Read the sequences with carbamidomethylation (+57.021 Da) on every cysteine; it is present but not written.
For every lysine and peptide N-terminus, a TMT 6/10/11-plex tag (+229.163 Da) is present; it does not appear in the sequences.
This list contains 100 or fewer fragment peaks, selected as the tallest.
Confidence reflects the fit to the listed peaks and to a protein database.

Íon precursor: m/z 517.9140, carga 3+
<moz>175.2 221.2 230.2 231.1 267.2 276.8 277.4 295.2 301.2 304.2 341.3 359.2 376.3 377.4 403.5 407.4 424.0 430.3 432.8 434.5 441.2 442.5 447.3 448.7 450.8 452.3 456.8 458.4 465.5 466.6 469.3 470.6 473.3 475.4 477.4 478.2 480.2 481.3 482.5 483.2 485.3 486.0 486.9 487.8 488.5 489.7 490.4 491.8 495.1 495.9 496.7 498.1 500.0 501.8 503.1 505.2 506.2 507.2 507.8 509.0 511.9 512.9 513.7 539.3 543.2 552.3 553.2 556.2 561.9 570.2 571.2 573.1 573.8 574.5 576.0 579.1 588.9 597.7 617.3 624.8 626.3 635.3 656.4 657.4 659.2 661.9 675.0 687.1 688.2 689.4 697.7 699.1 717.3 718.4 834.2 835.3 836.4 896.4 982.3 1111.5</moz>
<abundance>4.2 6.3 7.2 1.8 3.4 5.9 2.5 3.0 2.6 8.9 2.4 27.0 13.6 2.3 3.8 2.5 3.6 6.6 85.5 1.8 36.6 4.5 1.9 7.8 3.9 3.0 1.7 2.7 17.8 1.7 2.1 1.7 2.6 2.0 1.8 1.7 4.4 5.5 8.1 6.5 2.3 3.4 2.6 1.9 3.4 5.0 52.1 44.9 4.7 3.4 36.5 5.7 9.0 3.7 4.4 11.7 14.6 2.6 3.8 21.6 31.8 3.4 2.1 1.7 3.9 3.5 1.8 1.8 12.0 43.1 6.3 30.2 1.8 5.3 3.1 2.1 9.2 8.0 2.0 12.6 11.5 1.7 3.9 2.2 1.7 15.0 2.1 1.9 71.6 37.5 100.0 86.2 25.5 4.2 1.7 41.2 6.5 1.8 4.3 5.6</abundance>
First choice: EVDDFFEHER 99%
Molecular formula: C66[13C]4H99N16[15N]O23
Explained intensity: 48%
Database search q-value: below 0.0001
Protein match: Sorting nexin-32 (Snx32, Q80ZJ7)
Residues: 203-212
Observed mass: 1550.720 Da
Peak assignments: 175.2 y(1) | 304.2 y(2) | 359.2 b(1) or y(5)^2 | 430.3 a(2) | 432.8 y(6)^2 | 441.2 y(3) | 458.4 b(2) | 482.5 b(6)-18^2 | 490.4 y(7)^2 | 491.8 b(6)^2 | 511.9 p-18^3 | 570.2 y(4) | 571.2 y(4) isotope | 573.1 b(3) | 624.8 b(8)^2 | 688.2 b(4) | 717.3 y(5) | 718.4 y(5) isotope | 835.3 b(5) | 836.4 b(5) isotope | 982.3 b(6) | 1111.5 b(7)

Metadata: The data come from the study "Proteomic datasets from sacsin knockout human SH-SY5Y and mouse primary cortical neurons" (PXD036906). The sample analysed here came from Mus musculus. The sample was digested using trypsin. The peptide ions were fragmented by CID. Fragments were measured at unit resolution, so match them within 0.5 m/z.